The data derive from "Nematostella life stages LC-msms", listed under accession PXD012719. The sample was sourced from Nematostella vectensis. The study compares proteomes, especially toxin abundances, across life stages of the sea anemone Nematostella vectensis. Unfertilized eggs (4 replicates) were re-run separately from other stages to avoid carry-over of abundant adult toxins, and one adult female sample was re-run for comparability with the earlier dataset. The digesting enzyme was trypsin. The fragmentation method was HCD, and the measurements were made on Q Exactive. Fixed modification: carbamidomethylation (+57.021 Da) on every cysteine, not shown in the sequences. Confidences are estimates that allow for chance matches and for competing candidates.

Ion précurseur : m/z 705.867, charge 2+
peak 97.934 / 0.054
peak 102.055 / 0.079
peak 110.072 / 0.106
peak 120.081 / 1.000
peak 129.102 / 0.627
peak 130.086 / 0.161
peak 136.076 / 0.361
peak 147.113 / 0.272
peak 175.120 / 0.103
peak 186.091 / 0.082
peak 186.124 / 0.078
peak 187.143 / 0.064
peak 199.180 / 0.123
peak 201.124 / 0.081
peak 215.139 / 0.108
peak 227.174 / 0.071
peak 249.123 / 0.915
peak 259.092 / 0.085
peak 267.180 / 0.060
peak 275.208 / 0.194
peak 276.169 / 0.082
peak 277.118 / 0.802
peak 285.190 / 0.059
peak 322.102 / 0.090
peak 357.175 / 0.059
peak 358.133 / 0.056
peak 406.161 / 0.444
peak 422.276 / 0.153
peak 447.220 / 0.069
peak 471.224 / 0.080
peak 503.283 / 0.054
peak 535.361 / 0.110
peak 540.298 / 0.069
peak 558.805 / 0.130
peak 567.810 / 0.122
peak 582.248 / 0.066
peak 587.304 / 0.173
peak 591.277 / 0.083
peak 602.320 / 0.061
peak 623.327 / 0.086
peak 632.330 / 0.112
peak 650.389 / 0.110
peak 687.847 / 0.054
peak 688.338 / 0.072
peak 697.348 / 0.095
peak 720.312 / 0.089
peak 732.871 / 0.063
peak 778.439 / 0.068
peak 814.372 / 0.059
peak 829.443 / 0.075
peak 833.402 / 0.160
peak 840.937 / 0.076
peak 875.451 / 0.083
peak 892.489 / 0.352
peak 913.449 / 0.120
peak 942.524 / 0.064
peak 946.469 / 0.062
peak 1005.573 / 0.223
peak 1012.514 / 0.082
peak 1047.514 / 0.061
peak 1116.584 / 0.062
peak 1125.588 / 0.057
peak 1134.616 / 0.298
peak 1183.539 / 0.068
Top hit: FEELNQDLFKK
Posterior probability: 99%
Mods: none
Share of listed intensity explained: 66%
Cleavages seen: 10 of 10
Protein's organism: Nematostella vectensis
Precursor neutral mass: 1409.719 Da
Interpreted peaks: 147.113 y1+, 275.208 y2+, 422.276 y3+, 535.361 y4+, 650.389 y5+, 778.439 y6+, 892.489 y7+, 1005.573 y8+, 1134.616 y9+, 567.810 y9++, 632.330 y10++, 277.118 b2+, 406.161 b3+, 129.102 y1-H2O+, 130.086 y1-NH3+, 558.805 y9-H2O++, 623.327 y10-H2O++, 249.123 a2+, 697.348 precursor-NH3++, 259.092 int(EE), 276.169 int(FK), 357.175 int(ELN), 358.133 int(NQD), 102.055 immonium E, 120.081 immonium F